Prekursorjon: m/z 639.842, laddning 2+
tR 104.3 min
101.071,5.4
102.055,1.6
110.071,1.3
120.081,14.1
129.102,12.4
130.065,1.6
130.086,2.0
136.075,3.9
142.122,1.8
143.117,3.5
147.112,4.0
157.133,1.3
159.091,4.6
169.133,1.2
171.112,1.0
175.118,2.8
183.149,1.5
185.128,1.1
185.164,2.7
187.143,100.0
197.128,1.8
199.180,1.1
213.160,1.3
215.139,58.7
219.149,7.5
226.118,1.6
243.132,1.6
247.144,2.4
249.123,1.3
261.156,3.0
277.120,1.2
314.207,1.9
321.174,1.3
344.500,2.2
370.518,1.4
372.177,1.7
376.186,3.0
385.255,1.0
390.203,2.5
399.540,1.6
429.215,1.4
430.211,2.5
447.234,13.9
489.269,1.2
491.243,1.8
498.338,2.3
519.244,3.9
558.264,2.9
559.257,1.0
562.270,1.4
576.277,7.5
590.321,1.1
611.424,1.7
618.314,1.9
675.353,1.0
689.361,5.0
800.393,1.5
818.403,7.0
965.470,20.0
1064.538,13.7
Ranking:
  TLVFELEWNK - 99%
PTMs: none | Elemental formula: C61H91N13O17 | Calculated monoisotopic mass: 1277.6656 Da | Explained intensity: 87% | Observed mass: 1277.669 Da | Stretches of unproven order: T1-L2
Peak assignments: 187.14 a2, 215.14 b2, 965.47 y7, 120.08 imm F, 447.23 y3, 1064.54 y8, 129.10 y1-H2O, 576.28 y4, 219.15 int. VF-CO, 818.40 y6, 689.36 y5, 159.09 imm W, 147.11 y1, 519.24 int. FELE, 376.19 int. VFE, 261.16 y2, 558.26 y4-H2O, 185.16 int. LV-CO, 430.21 y3-NH3, 390.20 int. FEL, 247.14 int. VF, 130.09 y1-NH3, 314.21 b3, 197.13 b2-H2O, 372.18 int. ELE, 102.06 imm E, 243.13 int. EL, 800.39 y6-H2O, 429.22 int. LEW, 249.12 int. FE-CO, 213.16 int. LV, 277.12 int. FE, 489.27 int. LVFE, 590.32 b5

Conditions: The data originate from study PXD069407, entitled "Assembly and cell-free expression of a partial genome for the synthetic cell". The sample: material: cell-free expression reaction (PURE system); time: 16 h at 37 °C; extract: tryptic digest. Protein cleavage by trypsin. Acquisition instrument: Q Exactive.